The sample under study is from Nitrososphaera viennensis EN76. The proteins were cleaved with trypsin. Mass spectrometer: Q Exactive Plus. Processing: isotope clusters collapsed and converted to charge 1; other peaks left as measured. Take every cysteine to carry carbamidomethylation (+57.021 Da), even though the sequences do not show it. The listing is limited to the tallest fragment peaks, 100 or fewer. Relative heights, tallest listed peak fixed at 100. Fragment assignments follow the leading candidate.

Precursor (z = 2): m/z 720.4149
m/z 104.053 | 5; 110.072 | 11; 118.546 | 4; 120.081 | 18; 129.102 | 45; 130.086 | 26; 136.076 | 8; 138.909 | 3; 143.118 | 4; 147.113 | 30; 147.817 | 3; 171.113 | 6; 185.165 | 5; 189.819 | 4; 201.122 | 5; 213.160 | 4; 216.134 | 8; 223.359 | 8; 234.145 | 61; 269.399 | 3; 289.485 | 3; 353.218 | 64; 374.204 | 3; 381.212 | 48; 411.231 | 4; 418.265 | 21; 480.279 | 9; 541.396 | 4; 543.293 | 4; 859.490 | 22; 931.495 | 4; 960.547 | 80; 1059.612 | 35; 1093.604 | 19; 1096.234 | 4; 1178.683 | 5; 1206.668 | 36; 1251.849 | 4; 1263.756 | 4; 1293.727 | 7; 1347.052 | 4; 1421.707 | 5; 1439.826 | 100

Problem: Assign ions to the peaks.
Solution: y1 at 147.113 | y2 at 234.145 | y4 at 418.265 | y8 at 859.490 | y9 at 960.547 | y10 at 1059.612 | b4 at 381.212 | b5 at 480.279 | b11 at 1093.604 | b12 at 1206.668 | b13 at 1293.727 | y1-H2O at 129.102 | y1-NH3 at 130.086 | y2-H2O at 216.134 | a4 at 353.218 | a12 at 1178.683 | precursor at 1439.826 | int. GI-CO at 143.118 | int. GI at 171.113 | int. VI-CO at 185.165 | int. VT at 201.122 | int. VI at 213.160

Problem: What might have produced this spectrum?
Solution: {"[Gln->pyro-Glu]-QGVIVTGIRDAISK": "99%"}

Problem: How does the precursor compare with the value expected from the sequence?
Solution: Theoretical m/z 720.4145; mass error +0.6 ppm.

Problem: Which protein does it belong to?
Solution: Putative FeS cluster assembly protein sufD (sufD, A0A060HQN8), residues 109 to 122.